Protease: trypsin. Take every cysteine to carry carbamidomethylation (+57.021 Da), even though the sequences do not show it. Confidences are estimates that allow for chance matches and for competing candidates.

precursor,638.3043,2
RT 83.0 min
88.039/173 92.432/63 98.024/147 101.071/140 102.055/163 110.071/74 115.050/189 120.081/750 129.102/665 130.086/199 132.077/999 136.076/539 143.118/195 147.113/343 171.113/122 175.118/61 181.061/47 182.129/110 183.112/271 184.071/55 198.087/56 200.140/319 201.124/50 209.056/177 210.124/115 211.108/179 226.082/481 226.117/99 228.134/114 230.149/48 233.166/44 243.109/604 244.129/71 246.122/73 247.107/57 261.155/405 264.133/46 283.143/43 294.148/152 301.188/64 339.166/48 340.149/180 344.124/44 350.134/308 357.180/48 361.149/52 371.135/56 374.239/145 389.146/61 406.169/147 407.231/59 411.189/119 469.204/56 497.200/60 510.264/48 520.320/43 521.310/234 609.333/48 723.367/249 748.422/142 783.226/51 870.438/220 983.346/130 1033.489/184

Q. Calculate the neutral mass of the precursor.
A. Neutral mass = 2 × (m/z − 1.00728) = 1274.594 Da.

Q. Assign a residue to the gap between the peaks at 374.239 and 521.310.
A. The gap comes to 147.071. The residue that fits is phenylalanine (F), residue mass 147.068.

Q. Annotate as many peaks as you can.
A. 88.039 (imm D); 101.071 (imm Q); 120.081 (imm F); 129.102 (y1-H2O); 130.086 (y1-NH3); 136.076 (imm Y); 147.113 (y1); 200.140 (internal IN-CO); 226.082 (b2-NH3); 228.134 (internal IN); 243.109 (b2); 244.129 (y2-NH3); 261.155 (y2); 350.134 (internal FSD); 374.239 (y3); 389.146 (b3-NH3); 406.169 (b3); 497.200 (internal FSDF); 521.310 (y4); 723.367 (y6); 870.438 (y7); 1033.489 (y8)

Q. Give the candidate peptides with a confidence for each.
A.
* NQYFSDFINK (0.99)